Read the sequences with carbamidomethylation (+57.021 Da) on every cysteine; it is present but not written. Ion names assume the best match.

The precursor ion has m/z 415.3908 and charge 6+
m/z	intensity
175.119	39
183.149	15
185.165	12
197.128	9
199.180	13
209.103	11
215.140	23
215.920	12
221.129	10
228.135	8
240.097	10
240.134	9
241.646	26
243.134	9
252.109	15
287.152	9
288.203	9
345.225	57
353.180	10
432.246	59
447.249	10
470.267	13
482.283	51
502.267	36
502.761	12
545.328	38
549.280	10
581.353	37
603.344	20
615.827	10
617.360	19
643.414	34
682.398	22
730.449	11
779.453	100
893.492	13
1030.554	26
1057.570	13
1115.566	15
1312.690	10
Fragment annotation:
175.119: y1
288.203: y2
345.225: y3
482.283: y4
241.646: y4^2
581.353: y5
682.398: y6
779.453: y7
893.492: y8
447.249: y8^2
1030.554: y9
1312.690: y12
228.135: b2
1057.570: y19-H2O^2
209.103: internal-HA
252.109: internal-HN
ID: VQQLLHAHTFGPQHNPTVHGLR (high)
Formula: C111H171N37O29
Monoisotopic mass: 2486.3043 Da
Error: -1.3 ppm
Intensity explained: 52%
Bonds covered: 11 of 21
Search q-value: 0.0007
Species: Danio rerio
Neutral mass: 2486.301 Da
Order taken from the database: V1-Q2, Q3-F10, G11-Q13

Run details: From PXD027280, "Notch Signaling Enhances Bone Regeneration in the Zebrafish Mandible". The sample derives from Danio rerio. Proteins were cut into peptides with trypsin. The mass spectrometer used for acquisition was Q Exactive HF. These are deconvoluted peaks, so an ion of higher charge, the precursor included, can appear at its 1+ m/z.